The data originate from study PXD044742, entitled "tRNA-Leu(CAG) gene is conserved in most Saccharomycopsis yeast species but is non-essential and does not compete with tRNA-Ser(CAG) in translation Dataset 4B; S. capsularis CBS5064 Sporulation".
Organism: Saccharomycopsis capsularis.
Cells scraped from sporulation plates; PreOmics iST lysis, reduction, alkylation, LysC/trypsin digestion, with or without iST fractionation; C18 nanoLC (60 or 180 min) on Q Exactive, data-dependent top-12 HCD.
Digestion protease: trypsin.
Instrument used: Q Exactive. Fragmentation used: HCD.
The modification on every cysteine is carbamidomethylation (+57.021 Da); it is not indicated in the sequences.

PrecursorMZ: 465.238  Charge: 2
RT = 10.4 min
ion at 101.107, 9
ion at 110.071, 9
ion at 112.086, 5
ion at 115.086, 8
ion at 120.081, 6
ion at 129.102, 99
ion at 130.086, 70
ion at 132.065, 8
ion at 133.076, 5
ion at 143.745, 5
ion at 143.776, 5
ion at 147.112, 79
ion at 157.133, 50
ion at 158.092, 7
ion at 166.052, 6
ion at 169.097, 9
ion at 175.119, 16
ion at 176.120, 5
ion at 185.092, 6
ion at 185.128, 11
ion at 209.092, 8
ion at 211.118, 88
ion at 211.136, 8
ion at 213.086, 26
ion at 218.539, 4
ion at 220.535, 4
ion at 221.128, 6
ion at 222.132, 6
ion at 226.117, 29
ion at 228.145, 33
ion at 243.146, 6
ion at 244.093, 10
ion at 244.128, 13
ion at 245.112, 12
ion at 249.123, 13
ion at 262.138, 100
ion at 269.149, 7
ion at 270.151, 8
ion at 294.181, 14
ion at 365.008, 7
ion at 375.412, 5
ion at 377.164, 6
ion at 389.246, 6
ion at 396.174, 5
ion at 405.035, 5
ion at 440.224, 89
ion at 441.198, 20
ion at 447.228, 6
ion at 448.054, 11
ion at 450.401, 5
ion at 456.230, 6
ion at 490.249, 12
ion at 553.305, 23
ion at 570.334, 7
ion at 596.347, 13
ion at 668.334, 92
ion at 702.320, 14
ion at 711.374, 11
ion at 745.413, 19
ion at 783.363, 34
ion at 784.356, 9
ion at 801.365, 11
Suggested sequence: ARPDIDDK
Assignment confidence: 0.99
Modifications: none | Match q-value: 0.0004 | Source protein: ATP synthase subunit d, mitochondrial (DASC09_022570, A0AAV5QJF3) | Protein positions: 141-148 | Measured neutral mass: 928.461 Da | Stretches of unproven order: A1-R2, P3-D4
Fragment matches: [(147.112, "y1 +K"), (262.138, "y2 +D"), (377.164, "y3 +D"), (490.249, "y4 +I"), (702.320, "y6 +PD"), (228.145, "b2 +AR"), (440.224, "b4 +PD"), (553.305, "b5 +I"), (668.334, "b6 +D"), (783.363, "b7 +D"), (129.102, "y1-H2O"), (130.086, "y1-NH3"), (244.128, "y2-H2O"), (245.112, "y2-NH3"), (211.118, "b2-NH3"), (456.230, "p-H2O^2"), (185.092, "PD-CO internal"), (213.086, "PD internal"), (441.198, "PDID internal"), (101.107, "imm(K)"), (112.086, "imm(R-NH3)")]